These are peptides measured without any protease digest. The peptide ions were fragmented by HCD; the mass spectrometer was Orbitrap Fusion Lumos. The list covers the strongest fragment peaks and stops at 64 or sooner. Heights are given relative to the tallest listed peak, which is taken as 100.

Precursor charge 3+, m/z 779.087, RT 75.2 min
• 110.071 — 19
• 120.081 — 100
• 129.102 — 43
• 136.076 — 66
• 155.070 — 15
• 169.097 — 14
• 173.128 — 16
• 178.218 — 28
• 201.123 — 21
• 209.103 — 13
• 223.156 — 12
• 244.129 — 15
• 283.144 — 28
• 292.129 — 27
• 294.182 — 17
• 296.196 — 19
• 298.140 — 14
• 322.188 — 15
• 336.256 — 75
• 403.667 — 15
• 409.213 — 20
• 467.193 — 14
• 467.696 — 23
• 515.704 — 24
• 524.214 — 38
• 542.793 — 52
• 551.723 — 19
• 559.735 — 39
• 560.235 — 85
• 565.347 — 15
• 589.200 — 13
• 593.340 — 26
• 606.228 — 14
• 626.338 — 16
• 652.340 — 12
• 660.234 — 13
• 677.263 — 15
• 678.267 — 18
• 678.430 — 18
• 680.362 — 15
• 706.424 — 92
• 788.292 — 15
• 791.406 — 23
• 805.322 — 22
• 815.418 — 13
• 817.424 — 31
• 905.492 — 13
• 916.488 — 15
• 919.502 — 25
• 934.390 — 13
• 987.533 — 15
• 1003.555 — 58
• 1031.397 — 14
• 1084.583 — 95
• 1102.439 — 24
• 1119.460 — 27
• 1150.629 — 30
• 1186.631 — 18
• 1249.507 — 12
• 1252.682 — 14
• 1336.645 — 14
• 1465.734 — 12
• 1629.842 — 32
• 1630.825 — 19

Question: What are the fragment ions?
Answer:
| m/z | ion |
|---|---|
| 294.182 | y2 |
| 409.213 | y3 |
| 680.362 | y6 |
| 817.424 | y7 |
| 916.488 | y8 |
| 987.533 | y9 |
| 1084.583 | y10 |
| 542.793 | y10++ |
| 1629.842 | y15 |
| 815.418 | y15++ |
| 201.123 | b2 |
| 593.340 | b6 |
| 706.424 | b7 |
| 1003.555 | b10 |
| 1150.629 | b11 |
| 626.338 | b12++ |
| 296.196 | b3-H2O |
| 173.128 | a2 |
| 565.347 | a6 |
| 678.430 | a7 |
| 169.097 | internal PA |
| 209.103 | internal AH |
| 244.129 | internal DK |
| 298.140 | internal PAE |
| 322.188 | internal AHL |
| 110.071 | H immonium |
| 120.081 | F immonium |

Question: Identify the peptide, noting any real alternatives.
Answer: VTLAAHLPAEFTPAVHASLDKF, near certain

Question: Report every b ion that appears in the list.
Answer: b2, b6, b7, b10, b11 and b12.

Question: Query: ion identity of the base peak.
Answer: m/z 120.081 is F immonium: the immonium ion of phenylalanine.

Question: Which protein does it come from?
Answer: Hemoglobin subunit alpha (HBA1, P69905), residues 108 to 129.

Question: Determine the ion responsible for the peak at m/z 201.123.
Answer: The peak at m/z 201.123 belongs to b2, i.e. the first 2 residues (VT), charge 1+.